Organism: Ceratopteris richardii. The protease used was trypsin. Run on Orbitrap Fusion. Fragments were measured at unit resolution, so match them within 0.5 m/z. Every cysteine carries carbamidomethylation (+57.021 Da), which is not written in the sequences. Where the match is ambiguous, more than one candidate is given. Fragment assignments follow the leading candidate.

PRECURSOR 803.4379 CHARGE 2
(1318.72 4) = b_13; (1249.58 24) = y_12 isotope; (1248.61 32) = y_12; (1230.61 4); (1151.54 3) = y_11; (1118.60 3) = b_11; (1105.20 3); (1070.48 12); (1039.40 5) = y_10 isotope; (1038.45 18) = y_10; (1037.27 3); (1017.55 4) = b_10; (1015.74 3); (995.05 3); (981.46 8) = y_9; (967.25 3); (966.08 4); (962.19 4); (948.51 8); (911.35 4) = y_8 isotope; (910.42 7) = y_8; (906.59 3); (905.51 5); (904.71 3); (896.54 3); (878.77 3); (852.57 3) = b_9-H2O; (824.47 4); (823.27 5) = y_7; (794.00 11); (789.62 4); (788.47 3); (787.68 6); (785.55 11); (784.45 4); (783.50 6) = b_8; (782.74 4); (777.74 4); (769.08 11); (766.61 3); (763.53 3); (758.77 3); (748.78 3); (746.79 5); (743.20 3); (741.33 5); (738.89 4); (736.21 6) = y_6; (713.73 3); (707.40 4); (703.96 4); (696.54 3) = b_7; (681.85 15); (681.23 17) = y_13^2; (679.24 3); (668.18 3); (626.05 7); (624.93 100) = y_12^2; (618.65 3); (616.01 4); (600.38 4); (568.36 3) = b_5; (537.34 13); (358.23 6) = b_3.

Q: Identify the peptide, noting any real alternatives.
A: MILPIGASSFTEALR (confident)